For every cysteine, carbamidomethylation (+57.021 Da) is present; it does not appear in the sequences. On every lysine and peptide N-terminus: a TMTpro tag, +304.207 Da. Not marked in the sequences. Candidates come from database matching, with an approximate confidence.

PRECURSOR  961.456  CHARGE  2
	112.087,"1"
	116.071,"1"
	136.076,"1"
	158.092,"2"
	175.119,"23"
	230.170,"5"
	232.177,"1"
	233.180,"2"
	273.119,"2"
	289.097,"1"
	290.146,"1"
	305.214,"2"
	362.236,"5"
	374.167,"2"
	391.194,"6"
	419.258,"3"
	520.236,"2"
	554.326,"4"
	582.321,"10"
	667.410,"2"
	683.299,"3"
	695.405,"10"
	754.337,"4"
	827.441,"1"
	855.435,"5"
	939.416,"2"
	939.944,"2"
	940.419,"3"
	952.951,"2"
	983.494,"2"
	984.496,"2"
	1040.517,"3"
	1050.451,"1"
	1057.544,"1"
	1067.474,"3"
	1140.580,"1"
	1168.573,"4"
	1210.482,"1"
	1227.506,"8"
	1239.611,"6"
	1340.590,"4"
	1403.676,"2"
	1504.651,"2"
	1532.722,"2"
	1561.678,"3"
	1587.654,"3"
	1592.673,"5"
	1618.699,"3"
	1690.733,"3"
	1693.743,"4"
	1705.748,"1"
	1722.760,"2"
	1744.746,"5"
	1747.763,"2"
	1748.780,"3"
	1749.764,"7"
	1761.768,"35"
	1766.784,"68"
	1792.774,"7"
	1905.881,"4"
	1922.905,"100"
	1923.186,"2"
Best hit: GGYICQGQAYETDR, 99%
Modifications: only the fixed ones | Calculated monoisotopic mass: 1920.8961 Da | Matched intensity: 31% | From protein: protein-ribulosamine 3-kinase (LOC103060185, A0A9F2RB09) | Residues: 22-35 | Neutral mass: 1920.897 Da
What each peak is: y1 +R = 175.12, y2 +D = 290.15, y3 +T = 391.19, y4 +E = 520.24, y5 +Y = 683.30, y6 +A = 754.34, y8 +GQ = 939.42, y9 +Q = 1067.47, y10 +C = 1227.51, y11 +I = 1340.59, b1 +G = 362.24, b2 +G = 419.26, b3 +Y = 582.32, b4 +I = 695.41, b5 +C = 855.44, b6 +Q = 983.49, b7 +G = 1040.52, b8 +Q = 1168.57, b9 +A = 1239.61, y1-NH3 = 158.09, y2-NH3 = 273.12, y3-NH3 = 374.17, y9-NH3 = 1050.45, y10-NH3 = 1210.48, a3 = 554.33, a4 = 667.41, a5 = 827.44, a8 = 1140.58, immonium R-NH3 = 112.09, immonium Y = 136.08, intact tag = 305.21, b6 isotope = 984.50

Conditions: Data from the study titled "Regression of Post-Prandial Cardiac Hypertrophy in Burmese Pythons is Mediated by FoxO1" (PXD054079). Biological source: Python bivittatus. Cleaved with trypsin. Instrument = Q Exactive HF-X. Peaks come from MaxQuant's processed lists, in which most multiply charged fragments are given as 1+.